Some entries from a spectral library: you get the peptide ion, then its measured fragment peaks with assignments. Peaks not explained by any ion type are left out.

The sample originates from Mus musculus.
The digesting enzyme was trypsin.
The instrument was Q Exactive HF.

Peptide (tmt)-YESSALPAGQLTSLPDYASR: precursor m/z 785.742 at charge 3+
101.072 116 = imm Q; 102.056 113 = imm E; 136.076 240 = imm Y; 158.093 94 = y1-NH3; 175.119 305 = y1; 226.119 129 = int(PAG); 230.171 1000 = intact tag; 354.178 182 = int(PAGQ);
376.151 96 = int(PDY); 393.234 79 = b1; 496.252 377 = y4; 609.308 81 = b3; 668.345 70 = a4; 696.342 288 = b4; 708.332 262 = y6; 739.383 148 = a5;
749.367 103 = b5-H2O; 767.378 609 = b5; 852.471 89 = a6; 880.463 486 = b6; 908.452 123 = y8; 1009.496 153 = y9
Assignment confidence: very high, 99%

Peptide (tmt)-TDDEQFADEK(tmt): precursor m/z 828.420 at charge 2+
102.056 30 = imm E; 120.081 27 = imm F; 159.077 85 = int(AD-CO); 187.072 249 = int(AD); 230.170 1000 = intact tag; 303.223 70 = a1; 331.218 120 = b1; 376.276 274 = y1;
446.245 216 = b2; 487.308 53 = y2-H2O; 505.319 334 = y2; 561.273 422 = b3; 620.347 98 = y3; 662.322 65 = a4; 690.316 158 = b4; 691.383 89 = y4;
790.379 88 = a5; 818.374 233 = b5; 838.452 91 = y5; 937.448 66 = a6; 949.487 30 = y6-NH3; 965.443 90 = b6; 1036.481 61 = b7; 1095.554 63 = y7;
1151.506 163 = b8; 1210.579 39 = y8
Assignment confidence: high, 90%